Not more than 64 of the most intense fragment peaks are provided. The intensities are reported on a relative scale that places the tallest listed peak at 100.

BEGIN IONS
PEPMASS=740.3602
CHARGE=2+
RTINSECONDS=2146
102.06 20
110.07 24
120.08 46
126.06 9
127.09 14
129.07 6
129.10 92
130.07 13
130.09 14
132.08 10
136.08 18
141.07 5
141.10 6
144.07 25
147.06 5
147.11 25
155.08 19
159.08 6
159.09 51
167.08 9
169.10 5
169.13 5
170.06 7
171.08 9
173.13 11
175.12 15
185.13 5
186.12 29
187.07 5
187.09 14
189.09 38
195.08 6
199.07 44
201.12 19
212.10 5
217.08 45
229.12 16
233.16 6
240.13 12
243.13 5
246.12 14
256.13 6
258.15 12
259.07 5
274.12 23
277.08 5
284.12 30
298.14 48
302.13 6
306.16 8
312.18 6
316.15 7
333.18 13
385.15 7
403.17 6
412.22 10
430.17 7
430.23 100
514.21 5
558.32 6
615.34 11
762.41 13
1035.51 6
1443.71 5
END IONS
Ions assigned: 102.06 imm(E), 120.08 imm(F), 127.09 internal-PG-CO, 129.10 y1-H2O, 130.09 y1-NH3, 147.11 y1, 155.08 internal-PG, 159.09 imm(W), 173.13 internal-TV-CO, 186.12 internal-GK, 187.07 internal-GE, 189.09 a2, 199.07 b2-H2O, 201.12 internal-TV, 217.08 b2, 229.12 internal-VE, 246.12 internal-SW-CO, 258.15 y2-H2O, 274.12 internal-SW, 284.12 internal-PGE, 298.14 b3-H2O, 316.15 b3, 333.18 y3, 412.22 y4-H2O, 430.23 y4, 514.21 b5-H2O, 558.32 y5, 615.34 y6, 762.41 y7, 1035.51 y9
What it could be:
1) DTVESWFGKPGEK - 0.99
Chemical formula: C67H98N16O22 | Calculated mass: 1478.7042 Da | Share of listed intensity explained: 73% | Backbone bonds with an ion: 9 of 12 | Measured neutral mass: 1478.706 Da | Stretches of unproven order: D1-T2, S5-W6, G11-E12

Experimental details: Enzymatic digestion was performed using trypsin. Tandem mass spectra were obtained by HCD.